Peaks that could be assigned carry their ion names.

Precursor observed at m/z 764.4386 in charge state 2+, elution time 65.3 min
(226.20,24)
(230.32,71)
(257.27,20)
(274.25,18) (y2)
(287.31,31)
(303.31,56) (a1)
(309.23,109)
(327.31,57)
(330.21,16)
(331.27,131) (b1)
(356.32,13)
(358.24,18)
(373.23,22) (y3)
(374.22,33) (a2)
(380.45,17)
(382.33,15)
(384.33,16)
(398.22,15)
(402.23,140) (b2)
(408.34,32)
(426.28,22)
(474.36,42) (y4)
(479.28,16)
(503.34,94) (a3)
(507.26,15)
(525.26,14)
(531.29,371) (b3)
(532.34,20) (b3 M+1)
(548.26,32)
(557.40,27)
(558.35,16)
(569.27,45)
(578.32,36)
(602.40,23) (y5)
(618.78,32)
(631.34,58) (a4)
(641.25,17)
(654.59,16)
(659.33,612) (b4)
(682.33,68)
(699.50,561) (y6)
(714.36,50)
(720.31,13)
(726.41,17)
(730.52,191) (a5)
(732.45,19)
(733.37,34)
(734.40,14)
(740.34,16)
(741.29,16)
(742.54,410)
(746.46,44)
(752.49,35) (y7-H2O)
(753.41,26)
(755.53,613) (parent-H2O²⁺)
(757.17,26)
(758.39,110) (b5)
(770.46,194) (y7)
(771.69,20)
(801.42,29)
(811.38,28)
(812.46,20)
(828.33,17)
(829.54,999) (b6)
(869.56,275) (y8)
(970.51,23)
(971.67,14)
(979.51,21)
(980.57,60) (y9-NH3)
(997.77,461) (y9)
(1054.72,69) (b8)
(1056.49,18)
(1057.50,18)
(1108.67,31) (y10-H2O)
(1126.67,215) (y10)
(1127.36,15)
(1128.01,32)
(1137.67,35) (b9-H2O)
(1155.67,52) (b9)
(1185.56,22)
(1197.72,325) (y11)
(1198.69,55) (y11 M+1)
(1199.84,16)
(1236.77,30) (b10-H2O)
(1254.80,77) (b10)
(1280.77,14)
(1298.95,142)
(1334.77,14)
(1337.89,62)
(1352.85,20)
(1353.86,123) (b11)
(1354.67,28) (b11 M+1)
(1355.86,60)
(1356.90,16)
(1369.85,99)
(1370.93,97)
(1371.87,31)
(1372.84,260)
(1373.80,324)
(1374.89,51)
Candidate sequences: {"[TMT6plex]-TAEQVAPQTVVR": "secure"}
Modifications: a TMT 6/10/11-plex tag on the N-terminus | Elemental formula: C63[13C]4H115N18[15N]O21 | Calculated mass: 1526.8619 Da | Explained intensity: 67% | Bond coverage: 11 of 11 | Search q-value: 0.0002 | From protein: Ribosome biogenesis protein RLP24 (PAPYR_8883, A0ABQ8UCE0) | Protein's organism: Paratrimastix pyriformis | Measured neutral mass: 1526.863 Da

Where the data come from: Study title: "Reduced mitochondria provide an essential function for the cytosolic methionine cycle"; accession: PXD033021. Species: Paratrimastix pyriformis. Sample details: material: cells; tmt channels: differential centrifugation subcellular fractions (LOPIT). The digesting enzyme was trypsin. The mass spectrometer used was Orbitrap Fusion, with CID as the fragmentation method. MS2 resolution: low (0.5 m/z tolerance).